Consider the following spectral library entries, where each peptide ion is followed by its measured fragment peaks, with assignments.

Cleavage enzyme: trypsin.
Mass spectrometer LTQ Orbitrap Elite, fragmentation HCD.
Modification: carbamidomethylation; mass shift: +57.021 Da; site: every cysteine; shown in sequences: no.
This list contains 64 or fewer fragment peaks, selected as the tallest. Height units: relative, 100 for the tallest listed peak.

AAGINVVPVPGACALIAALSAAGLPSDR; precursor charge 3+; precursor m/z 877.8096
120.080|23.4
129.102|15.3
136.076|64.2
157.132|19.0
159.090|17.8
175.119|21.6 y1
185.129|16.2
229.116|20.4
279.096|17.2
300.152|26.6
328.191|19.2
350.133|17.9
415.180|24.7
457.191|17.2
474.229|97.2 y4
498.305|16.0 a6
526.298|49.8 b6
570.267|27.8 internal PGACAL
587.316|28.3 y5
593.835|14.9
625.361|68.8 b7
639.840|17.7
644.338|100.0 y6
683.351|24.5
695.876|23.0
715.365|55.3 y7
716.385|19.6
776.157|18.9
785.640|23.6
786.404|36.9 y8
787.418|18.1
815.353|35.0
815.855|45.0
821.493|27.0 b9
868.480|15.9
871.896|59.4
873.435|85.8 y9
897.431|16.3
950.503|33.9
953.423|19.9
960.410|19.1
972.407|17.7
986.520|48.0 y10
1000.560|31.3
1010.459|23.0
1010.946|65.6
1021.546|27.5
1028.964|23.1
1046.467|60.0
1046.956|71.7
1057.555|43.8 y11
1067.992|20.4
1102.515|18.0
1110.511|33.0
1112.641|24.4
1113.654|36.9
1128.614|57.7 y12
1139.523|19.3
1160.515|75.4
1217.568|20.0
1226.738|32.3
1241.661|20.0 y13
1277.666|23.2 b14
1340.824|19.8
Certainty: very strong, 99%

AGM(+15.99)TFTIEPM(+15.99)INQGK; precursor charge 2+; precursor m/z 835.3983
120.080|6.4 F immonium
129.102|10.3 y1-H2O
136.075|7.2
171.113|7.8
175.119|9.4
178.053|61.0
178.321|12.5
204.133|10.0 y2
210.025|36.9
212.020|6.0
212.101|7.5 b3-CH4SO
231.903|6.6
235.118|11.6
262.056|6.0
276.100|24.7 b3
332.194|8.4 y3
359.138|13.8 b4-H2O
374.144|10.5
377.147|14.9 b4
416.180|6.3
446.234|24.9 y4
460.219|7.3 b5-CH4SO
472.222|7.2 internal PM(+15.99)IN
506.206|19.9 b5-H2O
524.213|9.3 b5
544.275|11.9
559.320|12.1 y5
589.244|7.4
600.284|10.7
607.264|7.2 b6-H2O
702.337|7.3
720.336|16.6 b7-H2O
722.375|9.5
739.407|40.7 y7-CH4SO
756.403|84.1
768.353|7.3
785.396|13.1
786.385|11.7 y7-NH3
795.403|10.0
803.407|100.0 y7
805.404|10.1
818.379|6.8
826.432|22.0
826.950|10.4
849.391|8.3 b8-H2O
850.438|9.5
868.455|16.2
914.449|12.4 y8-H2O
915.426|9.5 y8-NH3
932.435|35.2 y8
981.534|13.0 y9-CH4SO
1045.521|21.7 y9
1082.570|15.9
1146.576|44.0 y10
1293.655|10.8 y11
1330.690|8.7 y12-CH4SO
1367.661|7.5
1394.708|12.0 y12
1395.696|14.8
1554.262|8.3
Certainty: very strong, 99%